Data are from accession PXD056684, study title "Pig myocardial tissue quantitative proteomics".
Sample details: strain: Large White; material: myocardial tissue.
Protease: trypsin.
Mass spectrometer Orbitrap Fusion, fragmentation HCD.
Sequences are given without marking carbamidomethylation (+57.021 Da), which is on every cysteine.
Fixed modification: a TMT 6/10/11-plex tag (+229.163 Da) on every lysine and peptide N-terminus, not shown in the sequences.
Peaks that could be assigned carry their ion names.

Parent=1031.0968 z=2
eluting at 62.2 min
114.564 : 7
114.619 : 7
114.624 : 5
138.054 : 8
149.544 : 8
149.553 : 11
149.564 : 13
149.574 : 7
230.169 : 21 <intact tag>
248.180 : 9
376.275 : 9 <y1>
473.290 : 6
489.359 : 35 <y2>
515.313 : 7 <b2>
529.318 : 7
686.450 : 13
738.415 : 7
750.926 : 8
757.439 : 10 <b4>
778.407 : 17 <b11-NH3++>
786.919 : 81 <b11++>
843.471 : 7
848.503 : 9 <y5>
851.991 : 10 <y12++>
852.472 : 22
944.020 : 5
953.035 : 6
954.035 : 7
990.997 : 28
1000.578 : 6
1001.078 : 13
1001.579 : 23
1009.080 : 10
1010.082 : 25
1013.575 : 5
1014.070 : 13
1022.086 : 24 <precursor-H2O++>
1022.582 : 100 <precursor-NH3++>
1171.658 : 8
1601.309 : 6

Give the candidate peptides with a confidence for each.
ERLEAQTRPFDLK
ID confidence: 99%

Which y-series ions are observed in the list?
y1, y2, y5 and y12.

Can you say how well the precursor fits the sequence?
+0.3 ppm, based on a calculated m/z of 1031.0965.

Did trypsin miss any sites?
missed=1; after R2.